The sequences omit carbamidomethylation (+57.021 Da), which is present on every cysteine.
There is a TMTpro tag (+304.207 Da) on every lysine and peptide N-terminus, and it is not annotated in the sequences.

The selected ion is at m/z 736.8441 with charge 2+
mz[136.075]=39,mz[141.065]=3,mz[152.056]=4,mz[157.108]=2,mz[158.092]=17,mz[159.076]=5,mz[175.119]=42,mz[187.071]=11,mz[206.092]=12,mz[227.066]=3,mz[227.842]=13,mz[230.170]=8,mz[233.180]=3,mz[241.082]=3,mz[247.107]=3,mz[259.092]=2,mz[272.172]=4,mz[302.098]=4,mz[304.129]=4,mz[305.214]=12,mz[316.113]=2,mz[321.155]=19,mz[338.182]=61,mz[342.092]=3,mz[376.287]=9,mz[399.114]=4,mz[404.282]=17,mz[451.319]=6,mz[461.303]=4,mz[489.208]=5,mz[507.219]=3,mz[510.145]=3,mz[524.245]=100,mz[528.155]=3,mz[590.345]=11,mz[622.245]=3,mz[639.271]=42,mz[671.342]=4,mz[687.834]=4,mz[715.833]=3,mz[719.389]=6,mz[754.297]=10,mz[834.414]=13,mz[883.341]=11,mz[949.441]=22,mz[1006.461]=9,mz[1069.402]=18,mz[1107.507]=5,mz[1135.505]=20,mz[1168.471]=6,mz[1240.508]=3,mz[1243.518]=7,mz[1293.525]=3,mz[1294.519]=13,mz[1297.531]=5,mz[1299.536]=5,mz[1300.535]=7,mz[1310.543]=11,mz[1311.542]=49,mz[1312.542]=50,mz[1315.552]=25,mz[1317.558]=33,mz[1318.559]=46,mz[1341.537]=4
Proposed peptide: VGEEDDGEYR
Certainty: very strong
Modifications: only the fixed ones
Molecular formula: C55[13C]7H94N14[15N]2O25
Precursor mass error: -1.0 ppm
Share of listed intensity explained: 59%
Backbone bonds with an ion: 9 of 9
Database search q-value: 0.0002
Species: Homo sapiens
Measured neutral mass: 1471.674 Da
Identified fragments: 175.119 y1, 338.182 y2, 524.245 y4, 639.271 y5, 754.297 y6, 883.341 y7, 1069.402 y9, 404.282 b1, 461.303 b2, 590.345 b3, 719.389 b4, 834.414 b5, 949.441 b6, 1006.461 b7, 1135.505 b8, 157.108 y1-H2O, 158.092 y1-NH3, 321.155 y2-NH3, 507.219 y4-NH3, 622.245 y5-NH3, 376.287 a1, 1107.507 a8, 159.076 int(GE-CO), 187.071 int(GE), 241.082 int(EE-H2O), 259.092 int(EE), 302.098 int(DGE), 316.113 int(GEE), 136.075 imm. Y, 305.214 tag ion

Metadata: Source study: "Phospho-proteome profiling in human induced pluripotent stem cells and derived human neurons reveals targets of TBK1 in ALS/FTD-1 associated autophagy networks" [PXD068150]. Derived from Homo sapiens. The proteins had been digested by trypsin. Fragmentation: HCD.